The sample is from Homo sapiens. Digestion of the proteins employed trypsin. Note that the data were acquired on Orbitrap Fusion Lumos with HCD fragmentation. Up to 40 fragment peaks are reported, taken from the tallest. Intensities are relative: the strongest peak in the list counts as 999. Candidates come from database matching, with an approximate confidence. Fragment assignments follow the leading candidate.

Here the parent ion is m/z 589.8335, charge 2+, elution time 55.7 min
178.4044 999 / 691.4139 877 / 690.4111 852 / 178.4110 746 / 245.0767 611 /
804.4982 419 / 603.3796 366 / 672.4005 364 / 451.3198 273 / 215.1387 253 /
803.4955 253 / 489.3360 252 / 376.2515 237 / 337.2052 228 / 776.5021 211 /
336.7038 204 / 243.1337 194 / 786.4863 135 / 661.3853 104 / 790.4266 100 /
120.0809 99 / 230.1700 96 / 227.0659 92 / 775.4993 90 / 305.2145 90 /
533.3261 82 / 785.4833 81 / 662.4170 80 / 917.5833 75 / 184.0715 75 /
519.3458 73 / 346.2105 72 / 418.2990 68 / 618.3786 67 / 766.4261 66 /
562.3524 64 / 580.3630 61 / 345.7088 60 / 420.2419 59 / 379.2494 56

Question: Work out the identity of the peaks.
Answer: 376.2515 b1 +[+304.2071]-A; 489.3360 b2 +L; 603.3796 b3 +N; 690.4111 b4 +S; 803.4955 b5 +I; 245.0767 y2-18; 672.4005 b4-18; 785.4833 b5-18; 662.4170 a4; 775.4993 a5; 305.2145 whole tag

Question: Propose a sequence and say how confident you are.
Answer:
1. [+304.2071]-ALNSILED (confident)

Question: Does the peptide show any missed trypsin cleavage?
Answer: None present.

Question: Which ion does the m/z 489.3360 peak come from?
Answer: What appears at m/z 489.3360 is b2, namely the first 2 residues (AL), charge 1+.